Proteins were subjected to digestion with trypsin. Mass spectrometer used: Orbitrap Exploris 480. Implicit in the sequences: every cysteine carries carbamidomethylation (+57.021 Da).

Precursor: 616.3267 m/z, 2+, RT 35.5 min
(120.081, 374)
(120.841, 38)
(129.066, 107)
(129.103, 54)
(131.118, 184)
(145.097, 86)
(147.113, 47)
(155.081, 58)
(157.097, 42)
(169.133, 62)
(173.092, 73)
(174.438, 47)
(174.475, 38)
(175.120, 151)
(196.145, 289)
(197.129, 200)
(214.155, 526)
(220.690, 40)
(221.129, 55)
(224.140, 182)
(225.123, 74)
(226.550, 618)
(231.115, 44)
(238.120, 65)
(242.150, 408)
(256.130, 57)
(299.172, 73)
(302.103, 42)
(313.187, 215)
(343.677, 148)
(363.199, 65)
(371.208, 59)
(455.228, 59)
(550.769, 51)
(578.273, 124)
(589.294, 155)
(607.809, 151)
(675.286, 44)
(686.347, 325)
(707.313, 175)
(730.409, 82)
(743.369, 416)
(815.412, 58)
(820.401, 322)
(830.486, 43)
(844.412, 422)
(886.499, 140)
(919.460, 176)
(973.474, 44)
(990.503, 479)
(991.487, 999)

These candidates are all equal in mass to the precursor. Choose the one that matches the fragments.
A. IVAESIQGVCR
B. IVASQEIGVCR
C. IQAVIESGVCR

IQAVIESGVCR (C). Matched b and y ions by option: 1 for A, 1 for B and 8 for C.

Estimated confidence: very high, 99%
Fragment ions: 175.120 -> y1+; 578.273 -> y5+; 707.313 -> y6+; 820.401 -> y7+; 919.460 -> y8+; 990.503 -> y9+; 242.150 -> b2+; 313.187 -> b3+; 973.474 -> y9-NH3+; 224.140 -> b2-H2O+; 225.123 -> b2-NH3+; 214.155 -> a2+; 607.809 -> precursor-NH3++; 299.172 -> int QAV
Further peaks fit a co-eluting peptide: QIFTGPPESTR [z=2] - 363.199 -> y3+; 589.294 -> y5+; 686.347 -> y6+; 743.369 -> y7+; 844.412 -> y8+; 991.487 -> y9+